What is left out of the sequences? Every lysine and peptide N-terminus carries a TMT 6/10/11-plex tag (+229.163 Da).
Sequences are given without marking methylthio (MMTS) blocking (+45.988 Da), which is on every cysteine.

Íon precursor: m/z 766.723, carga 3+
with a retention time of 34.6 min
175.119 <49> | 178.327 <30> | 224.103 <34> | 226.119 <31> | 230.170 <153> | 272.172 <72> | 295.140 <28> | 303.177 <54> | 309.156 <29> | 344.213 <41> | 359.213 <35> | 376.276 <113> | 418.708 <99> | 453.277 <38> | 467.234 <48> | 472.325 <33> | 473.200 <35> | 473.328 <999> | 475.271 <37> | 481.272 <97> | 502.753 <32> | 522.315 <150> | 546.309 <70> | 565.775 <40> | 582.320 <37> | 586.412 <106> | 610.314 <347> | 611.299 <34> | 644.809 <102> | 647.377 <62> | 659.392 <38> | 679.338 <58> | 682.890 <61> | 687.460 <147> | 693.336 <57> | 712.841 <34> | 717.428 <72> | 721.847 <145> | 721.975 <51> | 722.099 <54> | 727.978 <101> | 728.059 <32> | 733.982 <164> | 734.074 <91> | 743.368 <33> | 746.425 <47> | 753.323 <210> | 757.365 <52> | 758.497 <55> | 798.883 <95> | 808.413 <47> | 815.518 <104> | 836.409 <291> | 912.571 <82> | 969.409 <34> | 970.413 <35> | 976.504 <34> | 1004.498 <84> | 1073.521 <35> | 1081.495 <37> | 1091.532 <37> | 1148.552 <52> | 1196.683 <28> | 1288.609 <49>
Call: NHEPEPASGAS(ph)PGATIPK
Chance of being right: 95%
Mods: phosphorylation on S11 | Formula: C91[13C]8H159N24[15N]2O34P | Monoisotopic mass: 2297.1459 Da | Cleavages seen: 15 of 17 | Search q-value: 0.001 | Protein: Myc box-dependent-interacting protein 1 (Bin1, O08539) | Residues: 314-331 | Taxon: Mus musculus | Termini: one end was not made by the enzyme
Peak assignments: 473.328 y(2); 610.314 b(3); 836.409 b(5); 230.170 intact tag; 687.460 y(4); 721.847 b(13)-H3PO4++; 376.276 y(1); 586.412 y(3); 815.518 y(6); 644.809 b(11)-H3PO4++; 418.708 b(5)++; 481.272 b(2); 1004.498 b(7); 912.571 y(7); 682.890 y(13)-H3PO4++; 693.336 b(12)-H3PO4++; 758.497 y(5); 1148.552 b(9); 757.365 b(14)-H3PO4++; 1288.609 b(11)-H3PO4; 467.234 b(6)++; 808.413 a(5); 344.213 b(1); 565.775 b(9)-H2O++; 453.277 a(2); 582.320 a(3); 1091.532 b(8); 1073.521 b(8)-H2O; 976.504 a(7); 502.753 b(7)++; 226.119 int PGA; 1196.683 y(11)-H3PO4

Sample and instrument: Species sampled: Mus musculus. Recorded for this sample: strain: C57BL/6J; material: quadriceps muscle; extract: TiO2 phosphopeptide enrichment (acetyl-lysine flow-through); sex: male; mixed groups: young, aged, aged + Corylin, pooled reference. The protein sample was treated with trypsin for digestion. The experiment used Orbitrap Fusion Lumos as its mass spectrometer.